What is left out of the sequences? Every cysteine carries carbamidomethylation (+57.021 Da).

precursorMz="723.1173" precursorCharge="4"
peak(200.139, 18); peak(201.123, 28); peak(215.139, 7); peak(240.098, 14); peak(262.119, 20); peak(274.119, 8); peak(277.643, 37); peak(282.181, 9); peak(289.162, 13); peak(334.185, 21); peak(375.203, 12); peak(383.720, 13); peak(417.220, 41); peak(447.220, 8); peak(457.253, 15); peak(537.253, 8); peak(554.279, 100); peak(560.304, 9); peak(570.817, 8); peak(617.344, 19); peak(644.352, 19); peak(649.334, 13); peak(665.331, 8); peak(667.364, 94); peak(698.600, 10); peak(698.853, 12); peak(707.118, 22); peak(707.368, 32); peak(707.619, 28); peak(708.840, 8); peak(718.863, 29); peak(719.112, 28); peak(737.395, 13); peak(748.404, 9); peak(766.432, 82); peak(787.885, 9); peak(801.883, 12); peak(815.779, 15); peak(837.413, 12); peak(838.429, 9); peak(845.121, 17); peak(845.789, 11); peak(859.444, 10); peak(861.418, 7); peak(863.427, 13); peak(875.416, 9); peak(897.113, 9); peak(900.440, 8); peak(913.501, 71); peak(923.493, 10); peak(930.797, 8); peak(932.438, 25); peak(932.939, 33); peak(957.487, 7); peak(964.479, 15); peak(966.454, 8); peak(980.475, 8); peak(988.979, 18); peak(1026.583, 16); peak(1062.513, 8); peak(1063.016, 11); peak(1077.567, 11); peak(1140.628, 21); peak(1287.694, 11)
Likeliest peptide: VTM[Oxidation]LRPKEDENSWFNLFVIHQNR (0.99)
Elemental formula: C129H197N37O37S | Theoretical neutral mass: 2888.4392 Da | Explained intensity: 78% | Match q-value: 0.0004 | Protein: Double-strand break repair protein MRE11 (MRE11, P49959) | Position in protein: 198-220 | Organism: Homo sapiens | Observed mass: 2888.440 Da | Residues whose order the peaks leave open: M3-R5, P6-N11, N22-R23
Peak labels: y2 = 289.162 | y3 = 417.220 | y4 = 554.279 | y4(2+) = 277.643 | y5 = 667.364 | y5(2+) = 334.185 | y6 = 766.432 | y6(2+) = 383.720 | y7 = 913.501 | y7(2+) = 457.253 | y8 = 1026.583 | y9 = 1140.628 | y9(2+) = 570.817 | y10 = 1287.694 | y10(2+) = 644.352 | y11(2+) = 737.395 | y21(3+) = 897.113 | y22(3+) = 930.797 | b2 = 201.123 | b5 = 617.344 | b11(2+) = 665.331 | b12(2+) = 708.840 | b13(2+) = 801.883 | b14(2+) = 875.416 | b15(2+) = 932.438 | b16(2+) = 988.979 | b17(2+) = 1062.513 | y4-NH3 = 537.253 | y6-NH3(2+) = 375.203 | b16-NH3(2+) = 980.475 | precursor-CH4SO(4+) = 707.118 | precursor-NH3(4+) = 718.863 | internal FN = 262.119 | internal SW = 274.119 | precursor-CH4SO(4+)+i = 707.368 | precursor-CH4SO(4+)+2i = 707.619 | precursor-NH3(4+)+i = 719.112 | b15(2+)+i = 932.939 | b17(2+)+i = 1063.016

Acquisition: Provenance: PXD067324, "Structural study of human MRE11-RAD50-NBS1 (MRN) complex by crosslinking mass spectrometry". The sample material stems from Homo sapiens. Sample conditions: material: purified recombinant MRN complex with ATM and DNA; strain: Expi293F (expression host); treatment: BS3 crosslinking with 80 bp dsDNA, ATP and ATM; extract: in-gel trypsin digest. The protease here was trypsin. The measurements were made on Orbitrap Exploris 480. Fragments with a clear isotope pattern were recalculated as singly charged ions.